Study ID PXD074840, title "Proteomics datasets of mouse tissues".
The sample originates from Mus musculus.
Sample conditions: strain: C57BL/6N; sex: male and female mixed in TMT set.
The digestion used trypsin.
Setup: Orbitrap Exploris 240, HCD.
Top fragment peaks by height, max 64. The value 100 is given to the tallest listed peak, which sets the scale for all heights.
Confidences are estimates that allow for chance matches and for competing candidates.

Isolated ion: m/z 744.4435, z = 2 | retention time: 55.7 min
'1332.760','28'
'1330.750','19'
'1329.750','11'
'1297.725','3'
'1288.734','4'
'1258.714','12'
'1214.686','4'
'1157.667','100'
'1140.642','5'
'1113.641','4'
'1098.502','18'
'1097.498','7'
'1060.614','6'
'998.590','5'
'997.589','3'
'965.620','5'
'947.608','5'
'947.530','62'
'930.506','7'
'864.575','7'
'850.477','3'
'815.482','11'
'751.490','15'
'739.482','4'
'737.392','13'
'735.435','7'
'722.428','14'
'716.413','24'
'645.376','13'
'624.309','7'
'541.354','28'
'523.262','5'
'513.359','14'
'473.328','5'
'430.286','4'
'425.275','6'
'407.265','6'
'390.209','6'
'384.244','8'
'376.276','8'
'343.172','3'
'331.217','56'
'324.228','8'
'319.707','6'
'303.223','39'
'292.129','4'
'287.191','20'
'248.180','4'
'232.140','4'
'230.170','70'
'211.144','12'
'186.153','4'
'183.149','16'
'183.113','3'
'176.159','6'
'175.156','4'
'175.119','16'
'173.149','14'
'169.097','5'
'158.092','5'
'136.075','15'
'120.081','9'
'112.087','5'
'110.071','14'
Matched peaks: y1 +R 175.119, y2 +G 232.140, y4 +YQ 523.262, y5 +T 624.309, y6 +L 737.392, y7 +I 850.477, y8 +P 947.530, y9 +I 1060.614, y10 +P 1157.667, b1 +(tmt)-T 331.217, b3 +PI 541.354, b5 +PI 751.490, b6 +L 864.575, b7 +T 965.620, y1-17 158.092, y3-17 343.172, y8-17 930.506, y10-17 1140.642, b7-18 947.608, a1 303.223, a3 513.359, parent-18(2+) 735.435, internal-PI-28 183.149, internal-PI 211.144, internal-YQ 292.129, internal-IPI 324.228, internal-PILT 425.275, Imm-R-17 112.087, Imm-Y 136.075, whole tag 230.170
Candidate: (tmt)-TPIPILTYQGR
Confidence: 99%
Precursor mass error: +0.9 ppm
Share of listed intensity explained: 64%
Cleavages seen: 9 of 10
From protein: D-glutamate cyclase, mitochondrial (Dglucy, Q8BH86)
Location: 399-409
Protein's organism: Mus musculus